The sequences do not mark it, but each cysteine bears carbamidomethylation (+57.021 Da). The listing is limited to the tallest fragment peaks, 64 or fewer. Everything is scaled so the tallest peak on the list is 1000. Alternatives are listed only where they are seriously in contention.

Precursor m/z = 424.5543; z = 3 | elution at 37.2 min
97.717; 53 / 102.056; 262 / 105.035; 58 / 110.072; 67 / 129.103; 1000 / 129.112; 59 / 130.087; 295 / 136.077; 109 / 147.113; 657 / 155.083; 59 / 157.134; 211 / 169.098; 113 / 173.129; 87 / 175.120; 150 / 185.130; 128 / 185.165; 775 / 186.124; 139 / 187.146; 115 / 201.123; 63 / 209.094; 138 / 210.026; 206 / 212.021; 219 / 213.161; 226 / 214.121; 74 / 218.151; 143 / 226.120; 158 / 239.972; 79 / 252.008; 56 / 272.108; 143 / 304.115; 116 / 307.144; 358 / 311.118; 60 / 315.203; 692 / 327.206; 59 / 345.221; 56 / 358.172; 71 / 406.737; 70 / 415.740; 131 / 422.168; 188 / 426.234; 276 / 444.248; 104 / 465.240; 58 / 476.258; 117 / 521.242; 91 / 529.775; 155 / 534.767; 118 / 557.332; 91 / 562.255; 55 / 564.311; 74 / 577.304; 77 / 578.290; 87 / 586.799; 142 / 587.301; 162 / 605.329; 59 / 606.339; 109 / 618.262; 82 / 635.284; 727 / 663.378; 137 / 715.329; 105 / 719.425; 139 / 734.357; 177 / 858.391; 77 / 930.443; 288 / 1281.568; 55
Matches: {"VNKDEEIEPAK": 0.99}
Modifications: none | Share of listed intensity explained: 43% | Bonds covered: 8 of 10 | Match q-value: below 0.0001 | Neutral mass: 1270.641 Da | Stretches of unproven order: D4-E6
Fragment annotation:
ion	m/z
y1	147.113
y2	218.151
y3	315.203
y4	444.248
y5	557.332
y8	930.443
y9++	529.775
y10++	586.799
b2	214.121
b6	715.329
b6++	358.172
y1-H2O	129.103
y1-NH3	130.087
y2-NH3	201.123
y4-H2O	426.234
y10-NH3++	578.290
a2	186.124
imm. E	102.056
y10++ M+1	587.301

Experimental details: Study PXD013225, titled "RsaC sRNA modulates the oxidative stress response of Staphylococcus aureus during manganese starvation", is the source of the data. The origin of the sample is Staphylococcus aureus. Recorded for this sample: material: cytoplasmic proteins; method: label-free nanoLC-MS/MS. Digestion: trypsin.